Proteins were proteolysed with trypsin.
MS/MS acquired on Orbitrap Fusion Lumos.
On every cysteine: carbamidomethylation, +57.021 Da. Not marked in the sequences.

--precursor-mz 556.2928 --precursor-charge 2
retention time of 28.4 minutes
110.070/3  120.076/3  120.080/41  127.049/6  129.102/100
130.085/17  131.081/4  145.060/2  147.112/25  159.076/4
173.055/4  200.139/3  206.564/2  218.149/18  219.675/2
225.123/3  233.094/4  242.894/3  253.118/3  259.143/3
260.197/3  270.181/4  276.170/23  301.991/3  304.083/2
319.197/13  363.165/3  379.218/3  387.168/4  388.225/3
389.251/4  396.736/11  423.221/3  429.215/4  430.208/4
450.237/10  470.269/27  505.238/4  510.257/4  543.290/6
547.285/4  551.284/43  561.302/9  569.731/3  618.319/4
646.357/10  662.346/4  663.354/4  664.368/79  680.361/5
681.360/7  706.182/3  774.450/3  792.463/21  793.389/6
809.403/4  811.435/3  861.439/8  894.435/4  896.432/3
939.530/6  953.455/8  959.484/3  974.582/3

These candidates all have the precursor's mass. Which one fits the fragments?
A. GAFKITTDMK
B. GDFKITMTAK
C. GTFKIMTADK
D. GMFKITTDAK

Pick B, GDFKITMTAK. Counting the matched b and y ions gives 1 for A, 15 for B, 2 for C and 3 for D.

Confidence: secure
Peak identities: y1-H2O+ 129.10, y6+ 664.37, y5+ 551.28, imm(F) 120.08, y8++ 470.27, y1+ 147.11, internal FK 276.17, y7+ 792.46, y2+ 218.15, y1-NH3+ 130.09, y3+ 319.20, y7++ 396.74, y4+ 450.24, y6-H2O+ 646.36, b5+ 561.30, y8+ 939.53, b5-H2O+ 543.29, b7+ 793.39, b4-H2O+ 430.21, internal TM 233.09, parent-H2O++ 547.29, b8+ 894.44, b6+ 662.35, internal FKI 389.25, b2+ 173.06, y7-H2O+ 774.45, y7-NH3++ 388.23, y2-H2O+ 200.14, a2+ 145.06
Probable second peptide in the scan: GTGSEGLSFEK/2 at m/z 556.26, with b2+ 159.08, y3+ 423.22, y4+ 510.26, y6+ 680.36, y7+ 809.40, y8+ 896.43, y9+ 953.46